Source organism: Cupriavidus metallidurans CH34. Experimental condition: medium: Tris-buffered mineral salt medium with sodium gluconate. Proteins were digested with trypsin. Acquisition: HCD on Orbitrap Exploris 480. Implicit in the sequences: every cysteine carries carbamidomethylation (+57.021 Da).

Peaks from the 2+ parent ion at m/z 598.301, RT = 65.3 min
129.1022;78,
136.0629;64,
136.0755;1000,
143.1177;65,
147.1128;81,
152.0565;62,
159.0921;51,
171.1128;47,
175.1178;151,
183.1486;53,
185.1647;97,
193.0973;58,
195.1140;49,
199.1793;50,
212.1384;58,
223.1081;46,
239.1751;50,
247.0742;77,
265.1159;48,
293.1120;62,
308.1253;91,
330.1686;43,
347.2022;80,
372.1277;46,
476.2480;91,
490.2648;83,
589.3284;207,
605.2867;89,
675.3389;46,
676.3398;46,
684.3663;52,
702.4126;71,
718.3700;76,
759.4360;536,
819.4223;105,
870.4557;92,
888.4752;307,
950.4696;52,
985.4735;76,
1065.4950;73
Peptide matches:
1) SGYEGLLETAR | secure, 99%
Share of listed intensity explained: 63% | Bond coverage: 7 of 10 | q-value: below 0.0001 | Species: Cupriavidus metallidurans | Observed mass: 1194.587 Da
Interpreted peaks:
136.0755 → Imm-Y
143.1177 → int. GL-CO
171.1128 → int. GL
175.1178 → y1
265.1159 → int. YE-CO
293.1120 → int. YE
308.1253 → b3
347.2022 → y3
476.2480 → y4
589.3284 → y5
702.4126 → y6
759.4360 → y7
870.4557 → y8-H2O
888.4752 → y8